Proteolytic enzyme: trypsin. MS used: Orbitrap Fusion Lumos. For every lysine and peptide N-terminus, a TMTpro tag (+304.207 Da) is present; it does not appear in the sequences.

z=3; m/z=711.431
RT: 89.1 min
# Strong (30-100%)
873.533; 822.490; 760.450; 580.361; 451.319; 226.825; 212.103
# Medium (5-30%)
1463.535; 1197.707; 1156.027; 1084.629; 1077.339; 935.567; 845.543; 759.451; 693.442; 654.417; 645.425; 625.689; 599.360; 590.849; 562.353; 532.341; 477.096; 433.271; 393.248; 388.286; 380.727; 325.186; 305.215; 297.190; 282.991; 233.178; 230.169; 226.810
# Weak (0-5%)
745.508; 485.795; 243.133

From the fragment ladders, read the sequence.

Precursor record: m/z 711.431 | charge 3+ | neutral mass 2131.271 Da.

The y series is read from the C-terminus and starts from water plus a proton (19.018):
y1 451.319: +432.301 = K(+304.21)
y2 580.361: +129.042 = maybe E
y3 693.442: +113.081 = L/I
y4 822.490: +129.048 = E
y5 935.567: +113.077 = L/I
Difference between MH+ and the last y ion: 1196.71 = a gap, not read here

b-ion series, N-terminus onward, starting at 1.007 (a proton):
b1 433.271: +432.264 = Q with the terminal +304.21
b2 532.341: +99.070 = V
b3 645.425: +113.084 = L/I
b4 760.450: +115.025 = D
b5 873.533: +113.083 = L/I
b7 1084.629: +211.096 = a gap, perhaps N + P
b8 1197.707: +113.078 = L/I

These singly charged ions give only part of the sequence: QVLDL<211.096>LLEL<129.042>K. Read L as L or I.

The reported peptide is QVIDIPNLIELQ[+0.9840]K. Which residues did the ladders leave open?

211.096 Da is PN, whose residues add up to 211.096.
129.042 Da is Q[+0.9840], whose residues add up to 129.043.
The whole peptide comes to 2131.275 Da, against 2131.271 measured.

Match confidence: 99%
Peak annotations: 451.319 is y1+, 873.533 is b5+, 760.450 is b4+, 580.361 is y2+, 822.490 is y4+, 212.103 is int PN, 325.186 is int IPN, 693.442 is y3+, 532.341 is b2+, 1084.629 is b7+, 433.271 is b1+, 562.353 is y2-H2O+, 645.425 is b3+, 935.567 is y5+, 305.215 is cleaved tag, 1197.707 is b8+, 845.543 is a5+, 243.133 is int IE